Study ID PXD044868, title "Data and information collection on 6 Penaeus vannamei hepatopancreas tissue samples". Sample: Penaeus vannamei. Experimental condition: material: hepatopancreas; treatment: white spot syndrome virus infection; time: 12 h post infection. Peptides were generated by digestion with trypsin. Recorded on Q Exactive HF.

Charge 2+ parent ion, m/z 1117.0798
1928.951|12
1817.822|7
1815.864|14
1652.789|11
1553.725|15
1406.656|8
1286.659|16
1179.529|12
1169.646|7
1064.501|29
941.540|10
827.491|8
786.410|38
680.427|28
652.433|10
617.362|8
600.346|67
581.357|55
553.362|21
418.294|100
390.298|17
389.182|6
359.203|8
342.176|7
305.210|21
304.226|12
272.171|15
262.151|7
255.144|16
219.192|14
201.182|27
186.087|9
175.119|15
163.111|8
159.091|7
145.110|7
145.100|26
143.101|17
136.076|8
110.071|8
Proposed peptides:
* (itraq8)-LYVFNLDYDADLQSPR (near certain)
PTMs: an iTRAQ 8-plex tag on the N-terminus
Calculated mass: 2232.1370 Da
Precursor error: +3.6 ppm
Bonds covered: 12 of 15
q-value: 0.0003
Protein match: Beta-1,3-glucan binding protein (C7M84_011250, A0A423T1V1)
Species: Penaeus vannamei
Neutral mass: 2232.145 Da
Order not shown by the fragments: Y8-D9, A10-D11, L12-Q13
Explained peaks: immonium Y at 136.08 | y1 at 175.12 | y2-NH3 at 255.14 | y2 at 272.17 | cleaved tag at 305.21 | y3-NH3 at 342.18 | y3 at 359.20 | a1 at 390.30 | b1 at 418.29 | a2 at 553.36 | b2 at 581.36 | y5 at 600.35 | a3 at 652.43 | b3 at 680.43 | y7 at 786.41 | b4 at 827.49 | b5 at 941.54 | y9 at 1064.50 | b7 at 1169.65 | y10 at 1179.53 | y12 at 1406.66 | y13 at 1553.73 | y14 at 1652.79 | y15 at 1815.86